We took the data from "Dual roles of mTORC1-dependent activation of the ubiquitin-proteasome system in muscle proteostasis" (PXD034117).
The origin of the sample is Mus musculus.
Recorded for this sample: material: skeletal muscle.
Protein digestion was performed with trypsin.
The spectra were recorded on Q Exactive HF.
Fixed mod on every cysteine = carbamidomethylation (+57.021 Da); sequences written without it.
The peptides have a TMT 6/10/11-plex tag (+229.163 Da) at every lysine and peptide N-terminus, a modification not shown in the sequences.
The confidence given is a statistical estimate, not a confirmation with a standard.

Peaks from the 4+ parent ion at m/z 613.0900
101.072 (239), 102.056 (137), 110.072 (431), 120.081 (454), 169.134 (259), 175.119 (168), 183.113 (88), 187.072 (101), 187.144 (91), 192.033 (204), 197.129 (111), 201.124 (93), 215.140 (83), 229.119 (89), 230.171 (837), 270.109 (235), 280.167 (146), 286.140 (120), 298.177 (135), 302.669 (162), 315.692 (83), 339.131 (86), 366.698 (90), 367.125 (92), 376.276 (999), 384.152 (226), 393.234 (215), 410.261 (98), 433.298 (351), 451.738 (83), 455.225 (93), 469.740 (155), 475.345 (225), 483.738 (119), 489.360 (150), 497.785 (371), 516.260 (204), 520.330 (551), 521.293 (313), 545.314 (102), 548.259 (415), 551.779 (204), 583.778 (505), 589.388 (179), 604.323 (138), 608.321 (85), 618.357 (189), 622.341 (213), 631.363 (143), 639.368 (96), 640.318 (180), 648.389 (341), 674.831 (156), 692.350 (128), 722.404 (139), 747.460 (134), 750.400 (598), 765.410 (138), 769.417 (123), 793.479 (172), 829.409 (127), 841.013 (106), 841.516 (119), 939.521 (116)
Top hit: YQTQPVTLGEVEQVQSGK
How sure: very strong, 99%
Modified residues: only the fixed ones
Chemical formula: C102[13C]8H179N25[15N]2O35
Calculated mass: 2448.3266 Da
Precursor error: +1.8 ppm
Matched intensity: 43%
Cleavages seen: 9 of 17
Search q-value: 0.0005
Protein: Supervillin (Svil, Q8K4L3)
Residues: 809-826
Species: Mus musculus
Residues the ladder does not order: P5-Q13
Interpreted peaks: 376.276 = y1, 230.171 = cleaved tag, 750.400 = b4, 520.330 = y3, 433.298 = y2, 648.389 = y4, 521.293 = b2, 101.072 = immonium Q, 393.234 = b1, 622.341 = b3, 280.167 = int PVT-H2O, 631.363 = y4-NH3, 722.404 = a4, 102.056 = immonium E, 298.177 = int PVT, 747.460 = y5, 286.140 = int GEV, 455.225 = int QTQP, 608.321 = y9-NH3++, 315.692 = y4-H2O++